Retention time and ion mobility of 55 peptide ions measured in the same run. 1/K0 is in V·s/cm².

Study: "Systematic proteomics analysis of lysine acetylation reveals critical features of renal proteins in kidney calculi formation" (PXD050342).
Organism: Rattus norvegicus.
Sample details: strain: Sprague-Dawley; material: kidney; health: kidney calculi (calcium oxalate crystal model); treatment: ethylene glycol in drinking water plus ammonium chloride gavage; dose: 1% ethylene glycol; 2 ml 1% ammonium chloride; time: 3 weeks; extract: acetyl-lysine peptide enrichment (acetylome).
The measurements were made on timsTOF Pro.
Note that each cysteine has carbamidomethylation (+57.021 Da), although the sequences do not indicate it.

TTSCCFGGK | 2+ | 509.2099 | 8.5 min | 0.828
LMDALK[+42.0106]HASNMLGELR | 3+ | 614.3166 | 48.6 min | 0.874
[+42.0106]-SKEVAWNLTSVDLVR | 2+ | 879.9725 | 50.3 min | 1.127
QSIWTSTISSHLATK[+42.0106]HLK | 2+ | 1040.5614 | 36.5 min | 1.265
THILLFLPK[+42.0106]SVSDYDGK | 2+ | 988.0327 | 50.0 min | 1.197
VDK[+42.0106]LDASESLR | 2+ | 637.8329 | 25.4 min | 0.958
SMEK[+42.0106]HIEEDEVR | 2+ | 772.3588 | 15.8 min | 1.079
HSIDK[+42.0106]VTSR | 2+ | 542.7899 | 8.7 min | 0.887
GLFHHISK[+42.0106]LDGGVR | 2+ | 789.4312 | 26.2 min | 1.089
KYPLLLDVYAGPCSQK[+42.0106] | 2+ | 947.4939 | 48.5 min | 1.168
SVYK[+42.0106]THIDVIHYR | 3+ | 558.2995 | 26.1 min | 0.854
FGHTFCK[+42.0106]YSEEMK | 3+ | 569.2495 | 23.5 min | 0.854
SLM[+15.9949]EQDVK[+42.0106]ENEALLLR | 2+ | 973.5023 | 41.8 min | 1.180
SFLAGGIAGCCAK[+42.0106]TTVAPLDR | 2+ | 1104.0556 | 44.8 min | 1.259
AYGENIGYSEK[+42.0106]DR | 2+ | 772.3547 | 19.0 min | 1.042
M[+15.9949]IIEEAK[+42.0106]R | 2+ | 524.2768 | 14.7 min | 0.864
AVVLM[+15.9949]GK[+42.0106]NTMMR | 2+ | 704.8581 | 28.7 min | 1.001
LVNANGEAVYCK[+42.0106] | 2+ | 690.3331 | 26.4 min | 0.972
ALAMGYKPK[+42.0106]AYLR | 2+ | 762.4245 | 30.5 min | 1.088
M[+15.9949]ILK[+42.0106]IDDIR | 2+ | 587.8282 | 36.3 min | 0.944
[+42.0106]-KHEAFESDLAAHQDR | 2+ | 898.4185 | 14.4 min | 1.140
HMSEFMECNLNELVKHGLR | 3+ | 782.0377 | 41.4 min | 0.977
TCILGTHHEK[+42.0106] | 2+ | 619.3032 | 11.8 min | 0.970
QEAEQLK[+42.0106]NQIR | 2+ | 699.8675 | 20.9 min | 0.984
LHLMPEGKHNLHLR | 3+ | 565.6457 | 15.3 min | 0.875
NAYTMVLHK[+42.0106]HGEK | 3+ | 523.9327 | 17.7 min | 0.815
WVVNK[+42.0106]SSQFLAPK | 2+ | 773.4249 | 41.0 min | 1.035
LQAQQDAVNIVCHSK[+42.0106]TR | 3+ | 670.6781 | 25.1 min | 0.939
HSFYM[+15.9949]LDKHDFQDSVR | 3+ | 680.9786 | 22.7 min | 0.954
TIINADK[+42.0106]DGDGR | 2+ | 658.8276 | 16.4 min | 0.944
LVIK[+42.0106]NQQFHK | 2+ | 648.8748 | 17.8 min | 0.981
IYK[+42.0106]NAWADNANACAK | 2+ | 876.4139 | 24.0 min | 1.127
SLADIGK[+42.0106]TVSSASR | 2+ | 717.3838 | 31.2 min | 1.017
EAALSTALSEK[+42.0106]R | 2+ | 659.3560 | 26.9 min | 0.960
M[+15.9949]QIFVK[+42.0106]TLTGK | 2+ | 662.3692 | 37.1 min | 0.991
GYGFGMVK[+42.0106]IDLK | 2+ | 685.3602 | 49.9 min | 0.991
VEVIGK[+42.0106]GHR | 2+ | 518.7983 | 11.5 min | 0.891
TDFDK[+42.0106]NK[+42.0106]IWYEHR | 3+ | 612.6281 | 34.6 min | 0.868
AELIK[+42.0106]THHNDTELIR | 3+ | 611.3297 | 20.2 min | 0.863
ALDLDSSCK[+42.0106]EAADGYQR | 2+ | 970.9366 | 26.6 min | 1.153
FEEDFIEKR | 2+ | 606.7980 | 32.1 min | 0.925
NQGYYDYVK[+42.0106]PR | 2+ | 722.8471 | 26.2 min | 1.015
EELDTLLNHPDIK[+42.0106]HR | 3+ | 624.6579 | 32.0 min | 0.875
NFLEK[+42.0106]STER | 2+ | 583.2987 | 23.6 min | 0.915
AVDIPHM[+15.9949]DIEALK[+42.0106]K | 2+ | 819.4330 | 32.2 min | 1.112
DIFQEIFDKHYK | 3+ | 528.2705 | 45.5 min | 0.809
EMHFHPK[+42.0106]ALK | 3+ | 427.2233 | 17.2 min | 0.779
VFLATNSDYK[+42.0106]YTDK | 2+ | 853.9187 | 31.5 min | 1.138
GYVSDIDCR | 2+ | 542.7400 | 16.0 min | 0.868
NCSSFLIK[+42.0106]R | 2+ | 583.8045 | 28.7 min | 0.906
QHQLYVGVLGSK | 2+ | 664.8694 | 24.6 min | 0.985
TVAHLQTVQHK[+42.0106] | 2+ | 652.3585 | 10.9 min | 0.978
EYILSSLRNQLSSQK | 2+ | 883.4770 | 42.7 min | 1.152
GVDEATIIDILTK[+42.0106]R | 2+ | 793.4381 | 53.7 min | 1.087
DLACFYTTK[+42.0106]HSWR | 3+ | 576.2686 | 37.0 min | 0.849